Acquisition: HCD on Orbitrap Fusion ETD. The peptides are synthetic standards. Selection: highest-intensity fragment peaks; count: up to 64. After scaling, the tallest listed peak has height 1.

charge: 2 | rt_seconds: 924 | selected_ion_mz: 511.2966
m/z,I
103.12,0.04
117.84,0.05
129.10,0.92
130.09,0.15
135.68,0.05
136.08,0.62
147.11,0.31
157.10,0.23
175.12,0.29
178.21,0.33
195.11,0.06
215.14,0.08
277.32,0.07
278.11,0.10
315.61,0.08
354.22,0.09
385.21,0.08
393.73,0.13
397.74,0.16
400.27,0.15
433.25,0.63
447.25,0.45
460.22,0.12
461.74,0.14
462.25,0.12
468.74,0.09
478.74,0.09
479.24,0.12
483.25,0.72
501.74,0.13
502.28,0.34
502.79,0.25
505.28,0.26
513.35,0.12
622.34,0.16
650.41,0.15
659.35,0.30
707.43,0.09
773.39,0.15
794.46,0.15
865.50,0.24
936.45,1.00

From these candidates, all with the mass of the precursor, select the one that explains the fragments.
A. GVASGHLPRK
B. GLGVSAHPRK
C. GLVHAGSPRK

A
The matched b and y ions number 12 for A, 5 for B and 3 for C.

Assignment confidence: 0.99
Peak assignments:
129.10: a2
130.09: y1-NH3
147.11: y1
157.10: b2
354.22: y6++
397.74: y7++
400.27: y3
433.25: y8++
502.79: precursor-NH3++
513.35: y4
622.34: b7
650.41: y5
707.43: y6
794.46: y7
865.50: y8